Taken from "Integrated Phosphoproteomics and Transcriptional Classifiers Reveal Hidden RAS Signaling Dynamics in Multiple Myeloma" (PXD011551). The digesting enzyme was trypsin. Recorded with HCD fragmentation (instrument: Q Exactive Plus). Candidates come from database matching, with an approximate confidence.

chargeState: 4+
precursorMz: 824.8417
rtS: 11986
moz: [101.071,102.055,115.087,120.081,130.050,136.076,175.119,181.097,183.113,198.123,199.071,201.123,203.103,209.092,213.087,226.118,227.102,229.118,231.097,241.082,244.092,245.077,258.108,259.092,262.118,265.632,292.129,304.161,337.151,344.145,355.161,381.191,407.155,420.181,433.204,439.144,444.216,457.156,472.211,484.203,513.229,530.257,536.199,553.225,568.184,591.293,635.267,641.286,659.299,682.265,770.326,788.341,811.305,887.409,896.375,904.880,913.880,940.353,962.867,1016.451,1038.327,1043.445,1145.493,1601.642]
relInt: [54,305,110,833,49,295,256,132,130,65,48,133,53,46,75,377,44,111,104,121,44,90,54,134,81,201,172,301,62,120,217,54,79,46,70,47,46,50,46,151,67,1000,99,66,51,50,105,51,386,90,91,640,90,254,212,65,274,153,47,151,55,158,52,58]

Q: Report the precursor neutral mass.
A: By the relation M = (m/z − 1.00728) × 4, M is 3295.338 Da.

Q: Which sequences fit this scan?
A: YQDEVFGGFVTEPQEES[+79.9663]EEEVEEPEER (firm)

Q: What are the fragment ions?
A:
175.12: y1
304.16: y2
433.20: y3
530.26: y4
265.63: y4^2+
659.30: y5
788.34: y6
887.41: y7
1016.45: y8
1145.49: y9
962.87: y15^2+
292.13: b2
407.16: b3
536.20: b4
635.27: b5
896.38: b8
1043.45: b9
513.23: y4-17
641.29: y5-18
770.33: y6-18
1601.64: y13-98
913.88: y15-98^2+
183.11: VT-18 internal
198.12: PQ-28 internal
201.12: VT internal
203.10: TE-28 internal
209.09: EP-18 internal
213.09: TE-18 internal
226.12: PQ internal
227.10: EP internal
229.12: EV internal
231.10: TE internal
241.08: EE-18 internal
244.09: QD internal
245.08: DE internal
258.11: QE internal
259.09: EE internal
262.12: FGG internal
337.15: EPQ-18 internal
344.15: DEV internal
355.16: EPQ internal
484.20: EPQE internal
101.07: Imm-Q
102.06: Imm-E
120.08: Imm-F
136.08: Imm-Y

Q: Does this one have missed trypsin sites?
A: None present.

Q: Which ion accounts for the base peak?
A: The peak at m/z 530.257 is the ion y4, which here means the last 4 residues (PEER), charge 1+.